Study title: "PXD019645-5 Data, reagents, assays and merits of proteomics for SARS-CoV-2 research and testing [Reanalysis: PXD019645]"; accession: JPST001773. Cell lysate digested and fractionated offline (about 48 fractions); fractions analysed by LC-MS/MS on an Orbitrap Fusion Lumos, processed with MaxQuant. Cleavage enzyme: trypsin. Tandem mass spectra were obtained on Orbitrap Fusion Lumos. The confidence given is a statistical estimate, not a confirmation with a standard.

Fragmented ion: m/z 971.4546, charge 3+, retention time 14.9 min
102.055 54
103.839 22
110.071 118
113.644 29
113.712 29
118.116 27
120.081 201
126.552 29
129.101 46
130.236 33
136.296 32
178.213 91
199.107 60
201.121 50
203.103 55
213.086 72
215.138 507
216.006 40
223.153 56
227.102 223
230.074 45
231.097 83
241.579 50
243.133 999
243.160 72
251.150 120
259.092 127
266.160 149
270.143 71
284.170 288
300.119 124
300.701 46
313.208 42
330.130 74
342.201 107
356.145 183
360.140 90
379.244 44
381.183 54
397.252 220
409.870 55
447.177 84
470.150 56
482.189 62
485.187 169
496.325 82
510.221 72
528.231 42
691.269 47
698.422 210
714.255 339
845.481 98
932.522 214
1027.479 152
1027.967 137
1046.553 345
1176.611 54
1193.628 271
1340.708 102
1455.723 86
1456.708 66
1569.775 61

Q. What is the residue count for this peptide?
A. It contains 25 residues.

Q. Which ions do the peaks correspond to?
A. 284.170 y2 | 397.252 y3 | 496.325 y4 | 698.422 y6 | 845.481 y7 | 932.522 y8 | 1046.553 y9 | 1193.628 y10 | 1340.708 y11 | 1455.723 y12 | 1569.775 y13 | 1027.479 y17 2+ | 243.133 b2 | 342.201 b3 | 129.101 y1-H2O | 266.160 y2-H2O | 379.244 y3-H2O | 1176.611 y10-NH3 | 215.138 a2 | 199.107 internal PE-CO | 201.121 internal TV | 203.103 internal TT | 213.086 internal TE-H2O | 223.153 internal LH-CO | 227.102 internal PE | 230.074 internal ND | 231.097 internal TE | 251.150 internal LH | 259.092 internal EE | 330.130 internal EEA | 356.145 internal PEE | 360.140 internal TEE | 485.187 internal PEEE | 714.255 internal PEEEND | 102.055 E immonium | 110.071 H immonium | 120.081 F immonium

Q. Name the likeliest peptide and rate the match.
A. IEVSTEEAPEEENDFFNSFTTVLHK
Confidence in the match: 99%

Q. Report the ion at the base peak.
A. Ion b2 is the peak at m/z 243.133: the first 2 residues (IE), charge 1+.

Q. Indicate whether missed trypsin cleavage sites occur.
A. It has none.